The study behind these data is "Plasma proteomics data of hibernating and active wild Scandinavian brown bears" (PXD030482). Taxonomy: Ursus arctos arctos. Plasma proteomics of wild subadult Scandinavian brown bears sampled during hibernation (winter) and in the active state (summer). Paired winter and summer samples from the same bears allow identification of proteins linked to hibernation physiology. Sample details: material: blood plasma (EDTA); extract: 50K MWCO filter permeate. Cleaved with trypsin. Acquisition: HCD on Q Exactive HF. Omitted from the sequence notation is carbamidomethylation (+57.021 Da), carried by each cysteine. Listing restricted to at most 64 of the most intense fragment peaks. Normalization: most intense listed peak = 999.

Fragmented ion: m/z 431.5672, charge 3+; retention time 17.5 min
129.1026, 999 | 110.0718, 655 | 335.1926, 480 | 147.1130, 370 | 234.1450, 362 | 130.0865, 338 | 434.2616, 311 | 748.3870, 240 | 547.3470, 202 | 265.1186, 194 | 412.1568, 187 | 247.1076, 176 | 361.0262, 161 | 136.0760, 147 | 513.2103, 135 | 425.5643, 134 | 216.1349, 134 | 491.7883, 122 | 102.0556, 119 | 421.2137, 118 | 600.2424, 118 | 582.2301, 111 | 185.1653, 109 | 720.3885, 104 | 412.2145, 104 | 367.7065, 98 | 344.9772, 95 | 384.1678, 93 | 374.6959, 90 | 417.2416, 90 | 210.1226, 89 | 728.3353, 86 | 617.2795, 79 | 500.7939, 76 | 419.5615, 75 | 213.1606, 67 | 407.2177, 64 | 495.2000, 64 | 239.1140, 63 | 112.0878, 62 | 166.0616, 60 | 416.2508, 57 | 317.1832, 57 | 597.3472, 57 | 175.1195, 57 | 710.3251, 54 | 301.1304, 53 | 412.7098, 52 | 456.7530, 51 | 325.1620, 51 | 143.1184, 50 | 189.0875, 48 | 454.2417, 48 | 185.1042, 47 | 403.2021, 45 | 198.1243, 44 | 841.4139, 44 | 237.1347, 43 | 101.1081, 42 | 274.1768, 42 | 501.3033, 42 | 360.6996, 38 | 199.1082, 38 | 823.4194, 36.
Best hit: EYHTSKLVTSK (very high)
Precursor error: +2.0 ppm
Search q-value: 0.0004
Observed mass: 1291.680 Da
Identified fragments: 101.1081 K immonium, 102.0556 a1+, 110.0718 H immonium, 129.1026 y1-H2O+, 130.0865 y1-NH3+, 136.0760 Y immonium, 147.1130 y1+, 185.1653 internal LV-CO, 189.0875 internal TS, 213.1606 internal LV, 216.1349 y2-H2O+, 234.1450 y2+, 239.1140 internal HT, 265.1186 a2+, 274.1768 y5++, 301.1304 internal YH, 317.1832 y3-H2O+, 335.1926 y3+, 416.2508 y4-H2O+, 421.2137 b7-H2O++, 425.5643 parent-H2O+++, 434.2616 y4+, 454.2417 internal HTSK, 491.7883 y9-H2O++, 500.7939 y9++, 513.2103 b4-H2O+, 547.3470 y5+, 600.2424 b5-H2O+, 728.3353 b6-H2O+, 841.4139 b7-H2O+